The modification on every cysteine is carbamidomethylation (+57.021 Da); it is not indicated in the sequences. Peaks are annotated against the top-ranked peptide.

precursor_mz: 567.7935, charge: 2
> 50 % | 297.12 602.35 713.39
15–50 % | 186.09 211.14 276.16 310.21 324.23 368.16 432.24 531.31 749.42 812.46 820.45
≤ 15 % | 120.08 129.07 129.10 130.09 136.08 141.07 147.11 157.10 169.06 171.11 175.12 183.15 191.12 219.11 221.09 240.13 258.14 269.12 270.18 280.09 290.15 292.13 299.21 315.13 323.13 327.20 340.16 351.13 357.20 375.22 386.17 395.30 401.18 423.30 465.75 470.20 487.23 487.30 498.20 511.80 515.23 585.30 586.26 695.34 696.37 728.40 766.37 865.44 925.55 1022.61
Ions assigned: 147.11 y1, 276.16 y2, 375.22 y3, 432.24 y4, 531.31 y5, 602.35 y6, 749.42 y7, 820.45 y8, 315.13 b3, 386.17 b4, 129.10 y1-H2O, 130.09 y1-NH3, 258.14 y2-H2O, 465.75 y9-H2O++, 169.06 b2-H2O, 297.12 b3-H2O, 368.16 b4-H2O, 515.23 b5-H2O, 586.26 b6-H2O, 157.10 internal-VG, 171.11 internal-AV, 186.09 internal-GQ, 191.12 internal-AF-CO, 219.11 internal-AF, 290.15 internal-AFA, 327.20 internal-AVGV, 120.08 imm F
First choice: EGQAFAVGVEK - 0.99
Modified residues: none
Molecular formula: C50H79N13O17
Intensity explained: 56%
Bond coverage: 8 of 10
Residues the ladder does not order: E1-Q3

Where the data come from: The sample under study is from Homo sapiens. Ion dissociation was performed by HCD.